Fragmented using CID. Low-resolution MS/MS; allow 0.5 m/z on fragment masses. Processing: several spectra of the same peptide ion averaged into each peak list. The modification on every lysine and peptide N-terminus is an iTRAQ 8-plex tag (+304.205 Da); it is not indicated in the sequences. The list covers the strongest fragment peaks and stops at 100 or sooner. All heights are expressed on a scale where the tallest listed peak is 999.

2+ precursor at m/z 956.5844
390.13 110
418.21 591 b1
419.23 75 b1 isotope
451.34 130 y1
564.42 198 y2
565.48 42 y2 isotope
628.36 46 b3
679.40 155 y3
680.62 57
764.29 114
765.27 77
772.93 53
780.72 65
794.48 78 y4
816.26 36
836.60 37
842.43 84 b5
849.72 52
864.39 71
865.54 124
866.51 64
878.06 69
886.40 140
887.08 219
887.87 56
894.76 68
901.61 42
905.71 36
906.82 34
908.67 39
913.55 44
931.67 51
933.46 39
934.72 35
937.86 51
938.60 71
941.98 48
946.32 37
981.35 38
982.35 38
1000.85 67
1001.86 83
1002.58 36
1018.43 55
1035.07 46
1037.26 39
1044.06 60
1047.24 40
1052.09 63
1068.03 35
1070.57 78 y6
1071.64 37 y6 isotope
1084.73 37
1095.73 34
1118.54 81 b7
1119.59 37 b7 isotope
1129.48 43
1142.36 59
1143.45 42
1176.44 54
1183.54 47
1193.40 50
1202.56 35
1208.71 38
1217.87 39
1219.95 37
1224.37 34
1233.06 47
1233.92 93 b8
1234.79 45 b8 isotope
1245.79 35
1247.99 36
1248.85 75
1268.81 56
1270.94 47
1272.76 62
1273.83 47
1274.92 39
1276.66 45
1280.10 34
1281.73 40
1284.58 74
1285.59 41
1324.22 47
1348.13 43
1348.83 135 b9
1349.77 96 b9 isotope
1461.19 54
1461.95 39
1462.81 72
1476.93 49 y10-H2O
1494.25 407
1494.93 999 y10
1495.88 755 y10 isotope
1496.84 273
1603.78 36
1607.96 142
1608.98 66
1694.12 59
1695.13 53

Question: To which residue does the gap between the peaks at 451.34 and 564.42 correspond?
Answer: The spacing comes out at 113.08. That corresponds to leucine or isoleucine (L/I), residue mass 113.08.

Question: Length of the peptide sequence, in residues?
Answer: Number of residues: 11.

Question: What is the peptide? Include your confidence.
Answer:
1. IPLTLIYDDIK [99%]